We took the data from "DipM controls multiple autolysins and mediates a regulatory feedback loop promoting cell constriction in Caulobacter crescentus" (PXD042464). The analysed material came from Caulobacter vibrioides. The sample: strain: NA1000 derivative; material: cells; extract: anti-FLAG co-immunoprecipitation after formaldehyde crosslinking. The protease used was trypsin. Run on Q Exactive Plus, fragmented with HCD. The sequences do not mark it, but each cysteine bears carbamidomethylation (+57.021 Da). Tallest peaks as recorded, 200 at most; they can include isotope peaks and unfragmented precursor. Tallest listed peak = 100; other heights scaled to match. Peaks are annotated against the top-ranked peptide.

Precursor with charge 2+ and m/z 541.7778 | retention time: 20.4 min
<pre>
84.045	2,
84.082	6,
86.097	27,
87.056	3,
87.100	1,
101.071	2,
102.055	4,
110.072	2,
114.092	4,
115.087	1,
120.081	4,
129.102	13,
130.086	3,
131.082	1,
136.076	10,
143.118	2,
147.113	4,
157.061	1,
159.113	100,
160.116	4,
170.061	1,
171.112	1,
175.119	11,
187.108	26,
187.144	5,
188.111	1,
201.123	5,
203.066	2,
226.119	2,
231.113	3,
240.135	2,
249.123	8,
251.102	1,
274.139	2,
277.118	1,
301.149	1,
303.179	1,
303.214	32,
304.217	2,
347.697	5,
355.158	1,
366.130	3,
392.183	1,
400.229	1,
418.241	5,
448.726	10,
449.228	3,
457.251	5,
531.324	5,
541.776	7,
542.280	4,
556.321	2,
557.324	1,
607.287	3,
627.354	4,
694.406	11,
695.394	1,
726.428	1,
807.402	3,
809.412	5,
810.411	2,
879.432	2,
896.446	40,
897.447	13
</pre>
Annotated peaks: 175.119: y1+ +R, 303.214: y2+ +K, 418.241: y3+ +D, 531.324: y4+ +L, 347.697: y5++ +Y, 809.412: y6+ +D, 896.446: y7+ +S, 448.726: y7++, 187.108: b2+ +SV, 274.139: b3+ +S, 400.229: y3-H2O+, 159.113: a2+, 541.776: precursor++, 203.066: int. SD, 366.130: int. SDY, 392.183: int. DYL, 84.082: immonium K-NH3, 86.097: immonium L/I, 136.076: immonium Y, 87.100: immonium L/I isotope, 160.116: a2+ isotope, 188.111: b2+ isotope, 304.217: y2+ isotope, 449.228: y7++ isotope, 542.280: precursor++ isotope, 810.411: y6+ isotope, 897.447: y7+ isotope
Match: SVSDYLDKR - 99%
Elemental formula: C46H75N13O17; Calculated monoisotopic mass: 1081.5404 Da; Backbone bonds with an ion: 7 of 8; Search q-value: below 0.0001; Protein match: Alpha/beta hydrolase family protein (CCNA_01943, A0A0H3C8L2); Species: Caulobacter vibrioides; Residues the ladder does not order: S1-V2
Likely also present: EKPQEGEVVAVGPGAR (3+, m/z 541.62): 303.179: y3+, 457.251: y5+, 556.321: y6+, 627.354: y7+, 726.428: y8+